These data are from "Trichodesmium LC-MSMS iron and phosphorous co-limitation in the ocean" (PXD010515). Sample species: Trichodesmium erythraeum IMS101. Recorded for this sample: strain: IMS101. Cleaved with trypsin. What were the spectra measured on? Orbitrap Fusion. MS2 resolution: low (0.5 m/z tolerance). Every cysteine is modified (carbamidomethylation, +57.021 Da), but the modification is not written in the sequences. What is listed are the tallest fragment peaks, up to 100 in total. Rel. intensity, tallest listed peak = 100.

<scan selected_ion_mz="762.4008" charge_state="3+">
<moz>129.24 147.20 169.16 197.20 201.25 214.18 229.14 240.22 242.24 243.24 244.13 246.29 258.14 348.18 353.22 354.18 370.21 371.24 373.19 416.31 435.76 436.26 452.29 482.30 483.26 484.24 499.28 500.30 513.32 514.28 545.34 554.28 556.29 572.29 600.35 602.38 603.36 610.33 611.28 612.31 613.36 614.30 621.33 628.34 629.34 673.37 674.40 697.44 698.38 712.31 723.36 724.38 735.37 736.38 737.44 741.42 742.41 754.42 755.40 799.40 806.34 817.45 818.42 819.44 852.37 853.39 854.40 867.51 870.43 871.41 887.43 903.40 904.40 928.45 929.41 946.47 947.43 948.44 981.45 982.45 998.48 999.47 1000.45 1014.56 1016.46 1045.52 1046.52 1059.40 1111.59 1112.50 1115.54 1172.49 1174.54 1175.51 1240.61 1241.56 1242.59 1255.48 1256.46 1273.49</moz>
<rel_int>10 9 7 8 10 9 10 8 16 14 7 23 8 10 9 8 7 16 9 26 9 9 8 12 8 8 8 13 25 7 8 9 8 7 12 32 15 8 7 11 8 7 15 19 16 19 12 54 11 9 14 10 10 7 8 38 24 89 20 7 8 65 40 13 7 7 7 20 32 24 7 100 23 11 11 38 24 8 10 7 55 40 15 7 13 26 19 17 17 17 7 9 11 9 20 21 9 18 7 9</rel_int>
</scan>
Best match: KLQEELEQLEVEGSAGEGLVK
Posterior probability: 99%
Elemental formula: C98H165N25O37; Share of listed intensity explained: 52%; Bonds covered: 17 of 20; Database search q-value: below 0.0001; Organism: Trichodesmium erythraeum; Stretches of unproven order: K1-L2, G13-S14, G18-L19
Annotation:
m/z 147.20: y1
m/z 214.18: a2
m/z 229.14: y2-NH3
m/z 242.24: b2
m/z 246.29: y2
m/z 353.22: b3-NH3
m/z 370.21: b3
m/z 371.24: b6++
m/z 416.31: y4
m/z 435.76: b7++
m/z 482.30: b4-NH3
m/z 499.28: b4
m/z 545.34: y5
m/z 556.29: b9++
m/z 600.35: a5
m/z 602.38: y6
m/z 603.36: y6 isotope
m/z 610.33: b5-H2O
m/z 628.34: b5
m/z 673.37: y7
m/z 723.36: b6-H2O
m/z 735.37: b12++
m/z 741.42: b6
m/z 754.42: b13-H2O++
m/z 799.40: y9-H2O
m/z 817.45: y9
m/z 818.42: y9 isotope
m/z 852.37: b7-H2O
m/z 853.39: b7-NH3
m/z 870.43: b7
m/z 946.47: y10
m/z 947.43: y10 isotope
m/z 981.45: b8-NH3
m/z 982.45: b8-NH3 isotope
m/z 998.48: b8
m/z 999.47: b8 isotope
m/z 1045.52: y11
m/z 1046.52: y11 isotope
m/z 1111.59: b9
m/z 1174.54: y12
m/z 1175.51: y12 isotope
m/z 1240.61: b10